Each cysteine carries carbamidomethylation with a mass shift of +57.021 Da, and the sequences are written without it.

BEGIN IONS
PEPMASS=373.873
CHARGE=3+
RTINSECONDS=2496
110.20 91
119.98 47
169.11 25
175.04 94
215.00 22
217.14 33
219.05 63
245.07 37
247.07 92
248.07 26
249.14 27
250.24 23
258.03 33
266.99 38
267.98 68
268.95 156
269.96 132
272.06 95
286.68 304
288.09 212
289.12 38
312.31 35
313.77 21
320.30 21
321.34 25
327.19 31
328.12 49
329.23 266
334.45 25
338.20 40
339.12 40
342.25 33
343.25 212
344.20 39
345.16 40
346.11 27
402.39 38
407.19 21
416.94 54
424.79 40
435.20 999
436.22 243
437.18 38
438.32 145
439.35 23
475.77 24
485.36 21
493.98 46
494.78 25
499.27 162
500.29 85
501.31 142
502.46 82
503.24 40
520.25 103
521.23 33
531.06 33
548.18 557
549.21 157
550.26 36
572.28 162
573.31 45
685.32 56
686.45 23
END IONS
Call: RDYLHFIR, 0.99
Calculated monoisotopic mass: 1118.5985 Da
Bond coverage: 5 of 7
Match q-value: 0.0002
From protein: 40S ribosomal protein S11 (TCDM_13980, V5BHG4)
Residues: 103-110
Taxon: Trypanosoma cruzi
Order not shown by the fragments: R1-D2, Y3-L4
Ion assignments: y1 +R = 175.04; y2 +I = 288.09; y3 +F = 435.20; y4 +H = 572.28; y4(2+) = 286.68; y6(2+) +YL = 424.79; b2 +RD = 272.06; b4 +YL = 548.18; y5(2+) or b5(2+) = 343.25; immonium F = 119.98; y3 iso1 = 436.22; b4 iso1 = 549.21; y4 iso1 = 573.31

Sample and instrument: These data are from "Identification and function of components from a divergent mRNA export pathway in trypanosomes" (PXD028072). Organism of origin: Trypanosoma cruzi Dm28c. The sample was digested using trypsin. The instrument in this experiment was LTQ Orbitrap XL ETD. MS2 resolution: low (0.5 m/z tolerance).